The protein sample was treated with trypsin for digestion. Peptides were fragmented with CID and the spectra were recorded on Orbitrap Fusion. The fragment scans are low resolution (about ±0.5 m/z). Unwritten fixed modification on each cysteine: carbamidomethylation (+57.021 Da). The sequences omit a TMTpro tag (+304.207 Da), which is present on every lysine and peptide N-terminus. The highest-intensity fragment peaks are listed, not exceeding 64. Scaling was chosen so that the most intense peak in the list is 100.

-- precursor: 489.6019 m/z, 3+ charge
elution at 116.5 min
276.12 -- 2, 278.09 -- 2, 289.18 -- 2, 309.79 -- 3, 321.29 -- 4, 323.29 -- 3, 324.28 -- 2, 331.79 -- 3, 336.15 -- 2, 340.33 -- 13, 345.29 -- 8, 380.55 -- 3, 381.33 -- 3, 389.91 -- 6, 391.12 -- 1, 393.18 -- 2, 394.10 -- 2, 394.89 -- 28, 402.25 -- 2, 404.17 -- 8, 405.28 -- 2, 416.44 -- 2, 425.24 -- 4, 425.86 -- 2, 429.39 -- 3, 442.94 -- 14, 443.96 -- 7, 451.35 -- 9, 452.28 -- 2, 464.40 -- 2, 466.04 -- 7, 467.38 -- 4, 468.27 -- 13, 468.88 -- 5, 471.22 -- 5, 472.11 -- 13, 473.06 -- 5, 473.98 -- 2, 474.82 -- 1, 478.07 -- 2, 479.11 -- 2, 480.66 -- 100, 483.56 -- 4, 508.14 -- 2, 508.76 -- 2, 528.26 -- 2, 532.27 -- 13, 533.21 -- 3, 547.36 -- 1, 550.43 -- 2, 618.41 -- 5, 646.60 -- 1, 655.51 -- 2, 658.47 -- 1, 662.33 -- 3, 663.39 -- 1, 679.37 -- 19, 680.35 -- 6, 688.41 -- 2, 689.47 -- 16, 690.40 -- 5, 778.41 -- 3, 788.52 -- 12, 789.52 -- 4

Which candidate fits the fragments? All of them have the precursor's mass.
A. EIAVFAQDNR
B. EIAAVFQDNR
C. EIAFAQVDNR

It is B, EIAAVFQDNR. Matched ions (b and y): 6 for A, 12 for B and 5 for C.

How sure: near certain, 99%
Fragment assignments:
  404.17 y3
  532.27 y4
  679.37 y5
  340.33 y5^2
  778.41 y6
  389.91 y6^2
  425.24 y7^2
  618.41 b3
  689.47 b4
  345.29 b4^2
  788.52 b5
  394.89 b5^2
  468.27 b6^2
  405.28 y3 iso1
  533.21 y4 iso1
  680.35 y5 iso1
  690.40 b4 iso1
  789.52 b5 iso1